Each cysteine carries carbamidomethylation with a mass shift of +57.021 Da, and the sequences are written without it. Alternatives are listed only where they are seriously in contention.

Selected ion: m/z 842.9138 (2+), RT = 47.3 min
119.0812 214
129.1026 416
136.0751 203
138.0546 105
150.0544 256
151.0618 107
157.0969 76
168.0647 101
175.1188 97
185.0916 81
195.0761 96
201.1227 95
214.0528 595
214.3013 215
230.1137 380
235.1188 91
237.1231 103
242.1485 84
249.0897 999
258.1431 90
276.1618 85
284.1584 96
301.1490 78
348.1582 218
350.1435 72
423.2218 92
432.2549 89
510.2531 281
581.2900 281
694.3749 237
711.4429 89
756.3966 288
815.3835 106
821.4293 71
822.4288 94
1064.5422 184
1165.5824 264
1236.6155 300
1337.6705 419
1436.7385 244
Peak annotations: b2 (249.0897); y12 (1337.6705); y1-H2O (129.1026); y11 (1236.6155); y5 (581.2900); y4 (510.2531); y10 (1165.5824); y13 (1436.7385); y6 (694.3749); b3 (348.1582); y9 (1064.5422); b3-CH4SO (284.1584); internal-VT (201.1227); y7 (822.4288); y3 (423.2218); y2-H2O (258.1431); internal-QL (242.1485); b2-CH4SO (185.0916)
Matches:
#1 TM(+15.99)VTATNQQLASFEK, probability 99%
Chemical formula: C71H117N19O26S; Calculated monoisotopic mass: 1683.8138 Da; Matched intensity: 56%; Bonds covered: 10 of 14; Order not fixed by the main ion series: T1-M2, N7-Q8, F13-K15

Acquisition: Species sampled: Dreissena polymorpha. Proteins were subjected to digestion with trypsin. Instrument = Q Exactive HF.